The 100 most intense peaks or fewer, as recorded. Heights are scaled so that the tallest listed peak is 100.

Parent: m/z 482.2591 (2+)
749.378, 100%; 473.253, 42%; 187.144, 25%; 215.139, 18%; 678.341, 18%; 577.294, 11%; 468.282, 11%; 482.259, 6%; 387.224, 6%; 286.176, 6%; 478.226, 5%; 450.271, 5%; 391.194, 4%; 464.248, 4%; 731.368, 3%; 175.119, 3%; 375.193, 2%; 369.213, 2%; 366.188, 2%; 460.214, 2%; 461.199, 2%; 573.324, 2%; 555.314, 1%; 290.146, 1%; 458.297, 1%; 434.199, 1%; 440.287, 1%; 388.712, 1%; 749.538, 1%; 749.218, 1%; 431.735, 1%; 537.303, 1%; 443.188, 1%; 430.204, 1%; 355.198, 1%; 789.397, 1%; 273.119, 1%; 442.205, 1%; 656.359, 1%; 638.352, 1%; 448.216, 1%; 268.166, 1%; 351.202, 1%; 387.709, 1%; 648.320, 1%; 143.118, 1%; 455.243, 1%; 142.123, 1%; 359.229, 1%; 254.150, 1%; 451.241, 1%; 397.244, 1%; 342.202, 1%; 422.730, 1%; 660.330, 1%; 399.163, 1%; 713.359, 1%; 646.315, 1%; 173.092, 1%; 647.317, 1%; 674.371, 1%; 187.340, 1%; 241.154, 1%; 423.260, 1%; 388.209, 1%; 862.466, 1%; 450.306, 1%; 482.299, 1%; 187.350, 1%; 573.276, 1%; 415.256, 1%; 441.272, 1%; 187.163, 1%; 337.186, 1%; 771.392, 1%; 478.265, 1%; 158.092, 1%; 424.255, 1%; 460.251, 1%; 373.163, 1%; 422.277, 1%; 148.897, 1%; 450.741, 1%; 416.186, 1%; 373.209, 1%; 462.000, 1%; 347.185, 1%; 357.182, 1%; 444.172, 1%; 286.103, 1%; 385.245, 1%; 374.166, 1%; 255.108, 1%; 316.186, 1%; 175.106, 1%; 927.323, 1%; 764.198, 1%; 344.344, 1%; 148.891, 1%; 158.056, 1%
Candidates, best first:
* TIATVSTDR: 99%
Chemical formula: C39H70N12O16
Intensity explained: 92%
Annotation:
y1-NH3	158.092
int(AT)	173.092
y1	175.119
a2	187.144
b2	215.139
b3-H2O	268.166
y2-NH3	273.119
b3	286.176
y2	290.146
a4	359.229
y7-H2O(2+)	366.188
b4-H2O	369.213
y7(2+)	375.193
int(IATV)	385.245
b4	387.224
y3	391.194
y8-H2O(2+)	422.730
y8(2+)	431.735
y4-H2O	460.214
y4-NH3	461.199
b5-H2O	468.282
p-H2O(2+)	473.253
y4	478.226
p(2+)	482.259
b6-H2O	555.314
b6	573.324
y5	577.294
b7-H2O	656.359
y6-H2O	660.330
b7	674.371
y6	678.341
y7-H2O	731.368
y7	749.378
b8-H2O	771.392
b8	789.397
y8	862.466

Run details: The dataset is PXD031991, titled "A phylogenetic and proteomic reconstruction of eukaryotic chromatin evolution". The sample: organism: Acanthamoeba castellanii; extract: acid-extracted histones. Enzyme: trypsin. MS instrument: Orbitrap Fusion Lumos | fragmentation: CID.